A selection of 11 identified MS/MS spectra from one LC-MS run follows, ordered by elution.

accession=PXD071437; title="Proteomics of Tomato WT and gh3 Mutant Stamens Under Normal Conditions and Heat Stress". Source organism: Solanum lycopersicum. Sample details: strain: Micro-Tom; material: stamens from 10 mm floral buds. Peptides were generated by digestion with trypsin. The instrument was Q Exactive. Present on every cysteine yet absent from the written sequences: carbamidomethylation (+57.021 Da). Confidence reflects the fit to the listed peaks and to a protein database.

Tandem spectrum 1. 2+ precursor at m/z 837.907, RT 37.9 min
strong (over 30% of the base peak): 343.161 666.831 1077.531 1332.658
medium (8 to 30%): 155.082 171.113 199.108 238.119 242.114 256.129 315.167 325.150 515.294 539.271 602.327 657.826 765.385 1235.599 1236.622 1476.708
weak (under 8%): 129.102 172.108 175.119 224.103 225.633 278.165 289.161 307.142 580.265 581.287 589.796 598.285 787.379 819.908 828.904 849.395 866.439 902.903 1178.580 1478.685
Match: TPGSPGTPNTYSPTAAR
Confidence: 99%
Modified residues: none; Protein match: Auxin-repressed protein (LOC101257929, A0A3Q7FD65)
Marked peaks:
ion	m/z
internal-PG	155.082
a2	171.113
y1	175.119
b2	199.108
internal-PGS-H2O	224.103
b3-H2O	238.119
internal-PGS	242.114
b3	256.129
a4	315.167
b4-H2O	325.150
b4	343.161
y5	515.294
y10 2+	539.271
y11 2+	589.796
b7	598.285
y6	602.327
y13-H2O 2+	657.826
y13 2+	666.831
y7	765.385
y16 2+	787.379
parent-H2O 2+	828.904
y8	866.439
y10	1077.531
y11	1178.580
y12	1235.599
y13	1332.658
y15	1476.708

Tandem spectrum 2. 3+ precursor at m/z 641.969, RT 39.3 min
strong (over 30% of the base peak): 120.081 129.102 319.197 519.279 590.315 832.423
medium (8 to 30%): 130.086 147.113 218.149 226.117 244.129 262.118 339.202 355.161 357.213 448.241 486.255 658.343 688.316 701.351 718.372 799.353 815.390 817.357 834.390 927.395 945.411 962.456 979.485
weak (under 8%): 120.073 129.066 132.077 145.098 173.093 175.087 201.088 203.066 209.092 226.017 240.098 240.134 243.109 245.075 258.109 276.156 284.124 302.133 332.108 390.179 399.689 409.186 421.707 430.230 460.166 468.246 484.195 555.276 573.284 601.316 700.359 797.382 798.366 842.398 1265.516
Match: DKIESDEQFNQAAETAK
Confidence: 99%
Modified residues: none; Protein match: Pyrophosphate--fructose 6-phosphate 1-phosphotransferase subunit beta (PFP-BETA, A0A3Q7I7K7)
Marked peaks:
ion	m/z
imm(F)	120.081
y1-H2O	129.102
y1-NH3	130.086
internal-TA-CO	145.098
y1	147.113
internal-TA	173.093
internal-AE	201.088
internal-SD	203.066
y2	218.149
b2-H2O	226.117
internal-EQ-H2O	240.098
internal-NQ	243.109
b2	244.129
internal-DE	245.075
internal-EQ	258.109
internal-FN	262.118
internal-AET-H2O	284.124
internal-AET	302.133
y3	319.197
internal-ESD	332.108
b3-H2O	339.202
b3	357.213
internal-QFN	390.179
b7 2+	409.186
y4-H2O	430.230
y4	448.241
internal-SDEQ	460.166
b4-H2O	468.246
b4	486.255
y5	519.279
b5-H2O	555.276
b5	573.284
y6	590.315
b6	688.316
y7-H2O	700.359
y7-NH3	701.351
y7	718.372
b7-H2O	799.353
y8-NH3	815.390
b7	817.357
y8	832.423
b8	945.411
y9-NH3	962.456
y9	979.485

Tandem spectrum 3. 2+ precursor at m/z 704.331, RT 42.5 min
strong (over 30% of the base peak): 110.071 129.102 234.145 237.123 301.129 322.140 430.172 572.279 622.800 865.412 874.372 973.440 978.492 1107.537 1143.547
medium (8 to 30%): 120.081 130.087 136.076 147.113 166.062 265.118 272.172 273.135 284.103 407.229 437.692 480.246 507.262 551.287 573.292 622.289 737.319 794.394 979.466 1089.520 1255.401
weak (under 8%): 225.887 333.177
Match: TYGLVHDDCISK
Confidence: 99%
Modified residues: only the fixed ones; Protein match: Eukaryotic translation initiation factor 3 subunit M (LOC101255548, A0A3Q7F9C8)
Marked peaks:
ion	m/z
imm(H)	110.071
y1-H2O	129.102
y1-NH3	130.087
imm(Y)	136.076
y1	147.113
y2	234.145
a2	237.123
b2	265.118
b3	322.140
y7 2+	437.692
y4	507.262
y10 2+	572.279
y5	622.289
y6	737.319
y7	874.372
y8	973.440
y10	1143.547

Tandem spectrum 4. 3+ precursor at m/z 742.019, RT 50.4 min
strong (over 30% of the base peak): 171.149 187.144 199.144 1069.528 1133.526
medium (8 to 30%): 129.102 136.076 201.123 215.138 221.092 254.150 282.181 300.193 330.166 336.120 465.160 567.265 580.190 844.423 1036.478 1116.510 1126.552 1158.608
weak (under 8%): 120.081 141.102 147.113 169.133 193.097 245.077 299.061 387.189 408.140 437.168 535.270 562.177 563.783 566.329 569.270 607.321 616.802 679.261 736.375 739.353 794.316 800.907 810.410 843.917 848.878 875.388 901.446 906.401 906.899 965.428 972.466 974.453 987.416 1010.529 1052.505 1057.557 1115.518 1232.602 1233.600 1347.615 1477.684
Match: VVTIDGYEDVPANDENAM[Oxidation]KK
Confidence: 99%
Modified residues: oxidation on M18; Protein match: Actinidain (LOC101246709, A0A3Q7G8Y1)
Marked peaks:
ion	m/z
y1-H2O	129.102
imm(Y)	136.076
y1	147.113
a2	171.149
internal-TI-CO	187.144
internal-GY-CO	193.097
b2	199.144
internal-VT	201.123
internal-TI	215.138
internal-GY	221.092
internal-ED	245.077
b3-H2O	282.181
b3	300.193
internal-TID	330.166
internal-DGY	336.120
internal-TIDG	387.189
internal-YED	408.140
internal-DGYE	465.160
y10-CH4SO 2+	535.270
y10 2+	567.265
y5	607.321
y11 2+	616.802
y6	736.375
y15 2+	848.878
y16 2+	906.401
y16 2+ isotope	906.899
y8	965.428
b9-H2O	974.453
y9	1036.478
y10-CH4SO	1069.528
y10-H2O	1115.518
y10-NH3	1116.510
y10	1133.526
y11	1232.602
y11 isotope	1233.600
y12	1347.615

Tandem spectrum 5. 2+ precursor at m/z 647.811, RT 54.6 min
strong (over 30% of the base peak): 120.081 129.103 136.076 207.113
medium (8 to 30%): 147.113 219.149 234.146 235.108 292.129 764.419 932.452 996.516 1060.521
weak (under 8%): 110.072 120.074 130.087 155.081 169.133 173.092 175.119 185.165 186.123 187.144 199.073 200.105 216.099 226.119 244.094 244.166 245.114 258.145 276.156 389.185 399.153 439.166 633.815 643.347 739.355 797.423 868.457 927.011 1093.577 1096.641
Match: YAGAAAM[Oxidation]YFVSK
Confidence: 99%
Modified residues: oxidation on M7; Protein match: Prostaglandin E synthase 2 (LOC101268179, A0A3Q7H3K3)
Marked peaks:
ion	m/z
imm(F)	120.081
y1-H2O	129.103
y1-NH3	130.087
imm(Y)	136.076
y1	147.113
internal-AGA	200.105
a2	207.113
y2	234.146
b2	235.108
b3	292.129
y5	643.347
y7-CH4SO	797.423
y8-CH4SO	868.457
y8	932.452
y10-CH4SO	996.516
y10	1060.521

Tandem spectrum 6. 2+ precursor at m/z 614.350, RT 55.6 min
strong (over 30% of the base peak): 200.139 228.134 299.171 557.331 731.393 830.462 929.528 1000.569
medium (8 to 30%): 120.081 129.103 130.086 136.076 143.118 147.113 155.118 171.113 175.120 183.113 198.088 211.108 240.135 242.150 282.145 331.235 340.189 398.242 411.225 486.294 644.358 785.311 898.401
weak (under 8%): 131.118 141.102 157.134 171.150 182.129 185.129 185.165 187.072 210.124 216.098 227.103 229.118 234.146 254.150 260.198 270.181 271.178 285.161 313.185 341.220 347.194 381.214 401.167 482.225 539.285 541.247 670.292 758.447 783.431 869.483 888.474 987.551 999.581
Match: NLAVVSSPELAK
Confidence: 99%
Modified residues: none
Marked peaks:
ion	m/z
y1-H2O	129.103
y1-NH3	130.086
internal-AV-CO	143.118
y1	147.113
internal-LA-CO	157.134
internal-AV	171.113
internal-LA	185.129
a2	200.139
b2-H2O	210.124
b2-NH3	211.108
internal-PE	227.103
b2	228.134
internal-AVV	270.181
a3	271.178
b3-NH3	282.145
b3	299.171
y3	331.235
internal-PEL	340.189
b4-NH3	381.214
b4	398.242
internal-SSPE	401.167
internal-PELA	411.225
y5	557.331
y6	644.358
y7	731.393
y8	830.462
y9	929.528
y10	1000.569

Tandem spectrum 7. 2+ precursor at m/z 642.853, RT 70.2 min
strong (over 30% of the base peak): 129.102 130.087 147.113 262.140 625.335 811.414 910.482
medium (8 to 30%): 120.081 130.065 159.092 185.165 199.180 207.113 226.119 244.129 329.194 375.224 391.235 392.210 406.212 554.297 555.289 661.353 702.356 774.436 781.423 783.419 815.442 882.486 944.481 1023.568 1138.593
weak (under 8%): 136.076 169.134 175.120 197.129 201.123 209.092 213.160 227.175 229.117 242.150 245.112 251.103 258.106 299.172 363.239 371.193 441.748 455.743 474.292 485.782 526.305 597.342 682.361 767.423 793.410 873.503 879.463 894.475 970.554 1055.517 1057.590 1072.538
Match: VLQELFPEPGR
Confidence: 90%
Modified residues: none
Marked peaks:
ion	m/z
imm(F)	120.081
y1	175.120
a2	185.165
b2	213.160
y3	329.194
y5	555.289
y6	702.356
y7	815.442
y8	944.481
y9-NH3	1055.517
y9	1072.538
Likely co-fragmented peptide: LLSPVIGQLSEK (2+), giving y1 147.113, b2 227.175, y6 661.353, y7 774.436, y8 873.503, y9 970.554, y10 1057.590

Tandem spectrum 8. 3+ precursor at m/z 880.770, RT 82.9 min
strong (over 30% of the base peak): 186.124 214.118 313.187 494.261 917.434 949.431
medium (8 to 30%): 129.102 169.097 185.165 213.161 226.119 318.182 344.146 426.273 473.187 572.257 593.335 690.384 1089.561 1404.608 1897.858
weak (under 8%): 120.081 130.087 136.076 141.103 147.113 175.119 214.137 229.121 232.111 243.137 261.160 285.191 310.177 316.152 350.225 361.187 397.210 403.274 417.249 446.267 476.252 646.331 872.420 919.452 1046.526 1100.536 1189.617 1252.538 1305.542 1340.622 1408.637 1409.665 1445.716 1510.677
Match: NVVIFGLPGAYTGVCSM[Oxidation]QHVPSYK
Confidence: 90%
Modified residues: oxidation on M17; Protein match: Glutaredoxin-dependent peroxiredoxin (LOC101251323, A0A3Q7EHP3)
Marked peaks:
ion	m/z
imm(F)	120.081
y1-H2O	129.102
y1-NH3	130.087
imm(Y)	136.076
y1	147.113
internal-VI-CO	185.165
a2	186.124
internal-VI	213.161
b2	214.118
internal-PGA	226.119
internal-IF	261.160
a3	285.191
y2	310.177
b3	313.187
internal-IFG	318.182
y3	397.210
internal-VIFG	417.249
b4	426.273
y4-H2O	476.252
y4	494.261
y5	593.335
y17-CH4SO 2+	917.434
y17 2+	949.431
y10	1252.538
y12	1408.637
y17	1897.858
Likely co-fragmented peptide: DDIEVVAVNDPFIDAK (2+), giving b3 344.146, b4 473.187, b5 572.257, y6 690.384, y8 919.452, y10 1089.561

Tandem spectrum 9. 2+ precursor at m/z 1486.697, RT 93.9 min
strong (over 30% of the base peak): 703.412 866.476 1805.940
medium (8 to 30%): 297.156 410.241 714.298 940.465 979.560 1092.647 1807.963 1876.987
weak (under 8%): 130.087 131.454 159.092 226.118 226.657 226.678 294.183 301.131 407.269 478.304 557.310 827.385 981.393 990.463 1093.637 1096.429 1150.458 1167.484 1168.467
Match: WNYDGSSTGQAPGEDSEVILYPQAIFK
Confidence: 90%
Modified residues: none
Marked peaks:
ion	m/z
y1-NH3	130.087
imm(W)	159.092
internal-PQ	226.118
y2	294.183
internal-QAP	297.156
b2	301.131
y3	407.269
internal-PQAI	410.241
y4	478.304
internal-PQAIF	557.310
y6	703.412
y7	866.476
y8	979.560
y9	1092.647
b10	1096.429
b11-NH3	1150.458
b11	1167.484
y16	1805.940
y17	1876.987

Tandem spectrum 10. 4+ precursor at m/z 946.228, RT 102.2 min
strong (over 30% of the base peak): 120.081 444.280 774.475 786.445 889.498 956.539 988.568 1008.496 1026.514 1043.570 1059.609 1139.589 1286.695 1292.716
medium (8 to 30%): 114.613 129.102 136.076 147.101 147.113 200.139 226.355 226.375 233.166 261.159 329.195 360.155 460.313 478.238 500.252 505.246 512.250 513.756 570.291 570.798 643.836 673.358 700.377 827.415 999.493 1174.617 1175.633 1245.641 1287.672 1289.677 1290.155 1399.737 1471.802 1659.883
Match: LSTMHVAQSALFLASDESAYTSGQNLAVDGGLSSILK
Confidence: 90%
Modified residues: none
Marked peaks:
ion	m/z
imm(F)	120.081
y1-H2O	129.102
imm(Y)	136.076
y1	147.113
internal-LF-CO	233.166
internal-LF	261.159
y4	460.313
b9 2+	478.238
b10-NH3 2+	505.246
b10 2+	513.756
b11 2+	570.291
b12 2+	643.836
b13 2+	700.377
y8	774.475
y9	889.498
y10	988.568
b10-H2O	1008.496
b10	1026.514
y11	1059.609
b11	1139.589
b13	1399.737
y15	1471.802
y17	1659.883
Likely co-fragmented peptide: TASAAAGAGVQNPFDFSAMSGLLNDPSIK (3+), giving y4 444.280, y9 956.539, y10 1043.570, y11 1174.617

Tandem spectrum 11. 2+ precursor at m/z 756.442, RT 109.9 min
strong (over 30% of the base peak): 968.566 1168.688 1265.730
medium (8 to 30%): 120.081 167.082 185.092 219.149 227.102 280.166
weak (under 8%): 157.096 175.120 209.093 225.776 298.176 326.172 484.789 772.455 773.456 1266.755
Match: VFPSLPVAINWLR
Confidence: 90%
Modified residues: none; Protein match: Folylpolyglutamate synthase (A0A3Q7GP62)
Marked peaks:
ion	m/z
imm(F)	120.081
internal-PS-CO	157.096
internal-PS-H2O	167.082
y1	175.120
internal-PS	185.092
a2	219.149
internal-PSL-H2O	280.166
internal-PSL	298.176
y8 2+	484.789
y6	772.455
y8	968.566
y10	1168.688
y11	1265.730